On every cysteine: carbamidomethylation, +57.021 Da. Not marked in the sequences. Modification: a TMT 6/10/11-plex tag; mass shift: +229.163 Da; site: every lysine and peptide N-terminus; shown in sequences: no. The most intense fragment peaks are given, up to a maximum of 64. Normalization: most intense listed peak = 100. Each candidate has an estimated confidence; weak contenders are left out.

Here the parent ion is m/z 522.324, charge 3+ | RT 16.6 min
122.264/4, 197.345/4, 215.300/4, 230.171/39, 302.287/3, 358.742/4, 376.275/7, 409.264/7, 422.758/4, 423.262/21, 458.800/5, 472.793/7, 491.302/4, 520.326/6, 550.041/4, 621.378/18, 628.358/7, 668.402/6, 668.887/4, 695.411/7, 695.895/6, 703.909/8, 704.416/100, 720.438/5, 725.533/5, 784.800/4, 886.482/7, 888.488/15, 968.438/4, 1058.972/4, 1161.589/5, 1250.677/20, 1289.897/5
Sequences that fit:
  KEEVTSGK (0.99)
Modifications: only the fixed ones
Molecular formula: C60[13C]12H124N13[15N]3O21
Bond coverage: 5 of 7
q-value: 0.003
Protein: Myosin-1 (MYH1, P12882)
Position in protein: 207-214
Order not shown by the fragments: K1-E2, S6-G7
Peak identities:
| m/z | ion |
|---|---|
| 230.171 | whole tag |
| 358.742 | b2^2 |
| 376.275 | y1 |
| 423.262 | b3^2 |
| 472.793 | b4^2 |
| 520.326 | y3 |
| 621.378 | y4 |
| 720.438 | y5 |

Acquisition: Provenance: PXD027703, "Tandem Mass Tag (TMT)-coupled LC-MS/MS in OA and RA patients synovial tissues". Derived from Homo sapiens. Sample conditions: run type: fraction series; material: synovial tissue; mixed groups: rheumatoid arthritis pools and osteoarthritis pools; extract: high pH reversed-phase peptide fraction. Proteins were digested with trypsin. Acquisition: HCD on Q Exactive.